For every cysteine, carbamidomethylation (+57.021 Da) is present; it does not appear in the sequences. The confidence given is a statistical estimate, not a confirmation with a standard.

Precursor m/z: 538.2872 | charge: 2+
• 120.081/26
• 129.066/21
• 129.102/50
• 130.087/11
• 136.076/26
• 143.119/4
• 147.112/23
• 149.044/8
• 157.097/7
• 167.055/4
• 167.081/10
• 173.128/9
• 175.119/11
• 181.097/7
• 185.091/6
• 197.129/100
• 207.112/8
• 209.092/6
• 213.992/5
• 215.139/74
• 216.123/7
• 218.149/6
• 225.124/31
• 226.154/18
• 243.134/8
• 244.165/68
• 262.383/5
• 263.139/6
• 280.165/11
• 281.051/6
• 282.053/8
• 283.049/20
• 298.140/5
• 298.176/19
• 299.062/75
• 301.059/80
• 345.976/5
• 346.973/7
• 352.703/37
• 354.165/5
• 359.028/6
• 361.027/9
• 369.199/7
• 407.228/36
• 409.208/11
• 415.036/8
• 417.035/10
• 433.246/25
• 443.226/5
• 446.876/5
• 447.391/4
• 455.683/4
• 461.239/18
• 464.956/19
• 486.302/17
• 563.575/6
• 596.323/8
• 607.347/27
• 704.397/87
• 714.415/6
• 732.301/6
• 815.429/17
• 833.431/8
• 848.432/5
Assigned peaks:
y1: 147.112
y2: 244.165
y3: 407.228
y5: 607.347
y6: 704.397
y6(2+): 352.703
y7: 833.431
b2: 243.134
y1-H2O: 129.102
y1-NH3: 130.087
y2-H2O: 226.154
y7-H2O: 815.429
b2-H2O: 225.124
b3-H2O: 354.165
a2: 215.139
internal PSL-H2O: 280.165
internal PSL: 298.176
internal PSLY: 461.239
Y immonium: 136.076
Matches:
1. Q[Deamidated]IEPSLYPK, very strong
Mass error: +0.1 ppm
Explained intensity: 48%
Bonds covered: 6 of 8
Species: Homo sapiens
Measured neutral mass: 1074.560 Da
Order not fixed by the main ion series: Q1-I2, S5-L6

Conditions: The sample is from Homo sapiens. Peptides were produced with trypsin as the protease. Fragmented using HCD.